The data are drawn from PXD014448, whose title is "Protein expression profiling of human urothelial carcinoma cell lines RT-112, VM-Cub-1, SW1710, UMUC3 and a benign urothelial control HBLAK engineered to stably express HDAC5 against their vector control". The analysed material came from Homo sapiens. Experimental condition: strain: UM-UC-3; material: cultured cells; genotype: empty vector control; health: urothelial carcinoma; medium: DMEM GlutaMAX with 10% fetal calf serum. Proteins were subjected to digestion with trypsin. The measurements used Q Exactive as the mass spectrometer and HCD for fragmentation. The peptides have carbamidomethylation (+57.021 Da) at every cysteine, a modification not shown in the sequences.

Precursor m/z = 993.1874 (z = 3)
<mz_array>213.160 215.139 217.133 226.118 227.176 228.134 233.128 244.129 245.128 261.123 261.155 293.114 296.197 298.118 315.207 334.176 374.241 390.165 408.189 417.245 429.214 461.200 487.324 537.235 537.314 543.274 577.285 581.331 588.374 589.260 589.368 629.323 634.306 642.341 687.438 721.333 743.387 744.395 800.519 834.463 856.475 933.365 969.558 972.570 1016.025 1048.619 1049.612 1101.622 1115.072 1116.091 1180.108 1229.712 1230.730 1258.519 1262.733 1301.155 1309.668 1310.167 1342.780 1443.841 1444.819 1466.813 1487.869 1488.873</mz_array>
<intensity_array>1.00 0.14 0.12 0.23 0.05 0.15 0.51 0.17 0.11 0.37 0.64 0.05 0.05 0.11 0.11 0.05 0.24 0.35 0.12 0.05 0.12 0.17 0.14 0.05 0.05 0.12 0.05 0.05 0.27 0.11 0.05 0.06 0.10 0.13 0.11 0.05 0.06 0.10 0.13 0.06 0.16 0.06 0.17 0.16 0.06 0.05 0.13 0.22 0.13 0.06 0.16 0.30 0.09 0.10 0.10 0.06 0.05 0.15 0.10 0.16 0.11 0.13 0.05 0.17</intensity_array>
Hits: {"VIFPYEAQNDDELTIKEGDIVTLINK": 0.99}
Monoisotopic mass: 2976.5332 Da
Matched intensity: 67%
Backbone bonds with an ion: 14 of 25
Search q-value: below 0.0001
Observed mass: 2976.540 Da
Ions assigned: [(213.16, "b2+"), (215.14, "LT internal"), (217.13, "FP-CO internal"), (227.18, "LI internal"), (228.13, "IN internal"), (233.13, "PY-CO internal"), (244.13, "y2-NH3+"), (245.13, "FP internal"), (261.12, "PY internal"), (261.16, "y2+"), (293.11, "YE internal"), (374.24, "y3+"), (390.17, "PYE internal"), (408.19, "FPY internal"), (461.20, "PYEA internal"), (487.32, "y4+"), (537.24, "FPYE internal"), (588.37, "y5+"), (589.26, "PYEAQ internal"), (687.44, "y6+"), (800.52, "y7+"), (972.57, "y9+"), (1101.62, "y10+"), (1115.07, "y20++"), (1229.71, "y11+"), (1301.16, "y23-NH3++"), (1309.67, "y23++"), (1310.17, "y23++ 13C"), (1342.78, "y12+"), (1443.84, "y13+")]